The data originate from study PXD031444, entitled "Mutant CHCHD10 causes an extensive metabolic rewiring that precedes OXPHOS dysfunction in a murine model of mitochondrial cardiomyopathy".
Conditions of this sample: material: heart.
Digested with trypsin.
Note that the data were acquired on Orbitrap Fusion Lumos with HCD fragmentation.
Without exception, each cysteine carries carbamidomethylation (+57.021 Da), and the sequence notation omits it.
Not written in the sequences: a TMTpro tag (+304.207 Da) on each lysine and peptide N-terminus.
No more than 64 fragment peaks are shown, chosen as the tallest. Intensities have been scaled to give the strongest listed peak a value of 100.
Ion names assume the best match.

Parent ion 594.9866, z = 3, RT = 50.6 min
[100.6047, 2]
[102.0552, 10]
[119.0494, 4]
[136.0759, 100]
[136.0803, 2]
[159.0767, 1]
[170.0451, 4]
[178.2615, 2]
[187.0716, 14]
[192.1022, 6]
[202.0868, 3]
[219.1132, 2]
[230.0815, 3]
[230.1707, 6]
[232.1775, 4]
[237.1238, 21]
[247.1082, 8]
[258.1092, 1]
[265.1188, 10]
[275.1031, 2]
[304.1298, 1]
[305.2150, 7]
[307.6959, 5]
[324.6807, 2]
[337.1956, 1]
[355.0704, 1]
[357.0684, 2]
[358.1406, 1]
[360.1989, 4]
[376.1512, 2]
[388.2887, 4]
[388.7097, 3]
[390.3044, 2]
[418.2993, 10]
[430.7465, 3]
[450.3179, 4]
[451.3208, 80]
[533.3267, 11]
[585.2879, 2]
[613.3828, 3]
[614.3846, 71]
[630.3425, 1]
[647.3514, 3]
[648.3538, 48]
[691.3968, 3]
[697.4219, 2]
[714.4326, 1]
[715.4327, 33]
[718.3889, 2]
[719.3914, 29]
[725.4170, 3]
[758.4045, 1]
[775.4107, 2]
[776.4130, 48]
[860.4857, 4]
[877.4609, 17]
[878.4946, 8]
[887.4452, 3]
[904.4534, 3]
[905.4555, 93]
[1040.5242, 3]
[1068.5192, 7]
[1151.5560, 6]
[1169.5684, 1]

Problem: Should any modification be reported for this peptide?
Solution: No.

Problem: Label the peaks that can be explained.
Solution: 136.0759 [immonium Y], 905.4555 [b6], 451.3208 [y1], 614.3846 [y2], 776.4130 [b5], 648.3538 [b3], 715.4327 [y3], 719.3914 [b4], 237.1238 [int. YT-CO], 877.4609 [a6], 187.0716 [int. DA], 533.3267 [b2], 265.1188 [int. YT], 102.0552 [immonium E], 418.2993 [b1], 247.1082 [int. YT-H2O], 878.4946 [y4], 1068.5192 [b7], 305.2150 [tag ion], 1151.5560 [b8-H2O], 307.6959 [y2(2+)], 860.4857 [y4-H2O], 1040.5242 [a7], 887.4452 [b6-H2O], 691.3968 [a4], 430.7465 [y4-H2O(2+)], 697.4219 [y3-H2O], 390.3044 [a1], 159.0767 [int. DA-CO], 1169.5684 [b8], 258.1092 [int. AGE], 758.4045 [b5-H2O], 630.3425 [b3-H2O]

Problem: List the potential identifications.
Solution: LDDAGEYTYK (99%)